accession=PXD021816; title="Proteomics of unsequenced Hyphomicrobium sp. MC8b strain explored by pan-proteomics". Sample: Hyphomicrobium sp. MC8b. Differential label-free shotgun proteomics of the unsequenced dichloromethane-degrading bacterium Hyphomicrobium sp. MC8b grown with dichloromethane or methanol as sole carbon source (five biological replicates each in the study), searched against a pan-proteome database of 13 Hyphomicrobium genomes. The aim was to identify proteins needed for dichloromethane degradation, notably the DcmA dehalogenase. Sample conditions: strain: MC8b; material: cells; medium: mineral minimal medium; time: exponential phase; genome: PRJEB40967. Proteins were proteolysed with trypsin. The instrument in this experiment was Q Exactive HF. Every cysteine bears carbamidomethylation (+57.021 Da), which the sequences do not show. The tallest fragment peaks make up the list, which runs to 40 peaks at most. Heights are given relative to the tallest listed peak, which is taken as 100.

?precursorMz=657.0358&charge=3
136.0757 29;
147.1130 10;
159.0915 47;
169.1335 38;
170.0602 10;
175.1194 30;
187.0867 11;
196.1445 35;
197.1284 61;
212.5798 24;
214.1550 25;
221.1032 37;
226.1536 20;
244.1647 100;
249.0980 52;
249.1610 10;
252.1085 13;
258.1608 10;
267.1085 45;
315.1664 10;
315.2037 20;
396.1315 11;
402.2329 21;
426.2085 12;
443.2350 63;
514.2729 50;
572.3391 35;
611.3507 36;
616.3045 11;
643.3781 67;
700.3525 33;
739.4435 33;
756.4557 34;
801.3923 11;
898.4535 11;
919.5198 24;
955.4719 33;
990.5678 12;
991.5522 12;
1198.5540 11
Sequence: EHM(+15.99)KKPVIAYIAGLSAPK (99%)
Calculated mass: 1968.0867 Da; Share of listed intensity explained: 54%
Matched peaks: 136.0757 = Y immonium, 147.1130 = y1, 169.1335 = internal PV-28, 197.1284 = internal PV, 226.1536 = y2-18, 244.1647 = y2, 249.0980 = b2-18, 249.1610 = y5-18^2, 258.1608 = y5^2, 267.1085 = b2, 315.2037 = y3, 396.1315 = b3-18, 402.2329 = y4, 572.3391 = y6, 643.3781 = y7, 739.4435 = y8-17, 756.4557 = y8, 919.5198 = y9, 990.5678 = y10